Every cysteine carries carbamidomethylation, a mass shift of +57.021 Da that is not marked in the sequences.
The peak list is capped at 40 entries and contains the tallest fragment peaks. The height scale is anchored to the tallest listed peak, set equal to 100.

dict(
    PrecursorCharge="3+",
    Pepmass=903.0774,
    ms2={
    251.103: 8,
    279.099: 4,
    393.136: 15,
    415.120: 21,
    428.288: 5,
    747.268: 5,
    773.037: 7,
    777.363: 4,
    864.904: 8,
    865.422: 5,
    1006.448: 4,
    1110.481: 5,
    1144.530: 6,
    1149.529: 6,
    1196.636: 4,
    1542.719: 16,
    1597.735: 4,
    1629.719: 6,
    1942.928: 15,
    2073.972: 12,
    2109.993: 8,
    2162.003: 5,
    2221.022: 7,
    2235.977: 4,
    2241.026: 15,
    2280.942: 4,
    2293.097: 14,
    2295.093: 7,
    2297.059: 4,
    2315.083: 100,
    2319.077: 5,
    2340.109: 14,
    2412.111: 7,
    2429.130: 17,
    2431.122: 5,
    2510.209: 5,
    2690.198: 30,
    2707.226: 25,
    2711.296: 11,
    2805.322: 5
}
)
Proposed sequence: unassigned
Precursor neutral mass: 2706.210 Da

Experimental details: The sample was obtained from Mus musculus. The peptides result from digestion with trypsin. For these measurements the instrument was timsTOF Pro. Fragment m/z values are singly charged equivalents where a charge could be assigned, and as recorded otherwise.